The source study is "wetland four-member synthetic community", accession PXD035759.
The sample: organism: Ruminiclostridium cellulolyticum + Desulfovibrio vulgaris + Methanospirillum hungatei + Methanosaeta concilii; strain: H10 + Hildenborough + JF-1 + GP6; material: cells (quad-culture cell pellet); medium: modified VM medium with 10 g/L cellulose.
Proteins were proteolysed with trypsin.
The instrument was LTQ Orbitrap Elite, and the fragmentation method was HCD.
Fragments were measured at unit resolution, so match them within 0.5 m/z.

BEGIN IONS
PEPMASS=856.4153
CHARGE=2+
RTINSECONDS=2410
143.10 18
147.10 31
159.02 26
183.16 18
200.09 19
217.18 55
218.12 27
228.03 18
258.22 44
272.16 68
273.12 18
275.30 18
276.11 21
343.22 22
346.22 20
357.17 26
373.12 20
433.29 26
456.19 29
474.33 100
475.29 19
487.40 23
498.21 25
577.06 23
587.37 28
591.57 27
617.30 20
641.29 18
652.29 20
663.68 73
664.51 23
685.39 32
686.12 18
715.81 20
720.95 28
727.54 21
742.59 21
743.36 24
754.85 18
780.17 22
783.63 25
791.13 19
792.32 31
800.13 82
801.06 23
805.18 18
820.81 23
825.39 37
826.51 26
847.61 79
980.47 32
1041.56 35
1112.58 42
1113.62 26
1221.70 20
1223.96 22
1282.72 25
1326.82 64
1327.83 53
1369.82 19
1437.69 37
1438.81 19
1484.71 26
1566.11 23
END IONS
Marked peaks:
147.10 y1
275.30 y2
346.22 y3
433.29 y4
1041.56 y9
1112.58 y10
1282.72 y12
1369.82 y13
685.39 y13^2
1484.71 y14
800.13 y15^2
228.03 b2
343.22 b3
980.47 b10
1437.69 b14
258.22 y2-NH3
825.39 b9-H2O
200.09 a2
847.61 precursor-H2O^2
159.02 immonium W
1113.62 y10 iso1
1438.81 b14 iso1
Call: INDSGLAATDLWSAQK and a sodium ion in place of a proton (+21.982 Da), position not fixed by the fragments
Assignment confidence: 0.90
Alternatives: nothing close
From protein: Major tropism determinant N-terminal domain-containing protein (Ccel_1095, B8HZV4)
Protein positions: 151-166
Protein's organism: Ruminiclostridium cellulolyticum
Observed mass: 1710.816 Da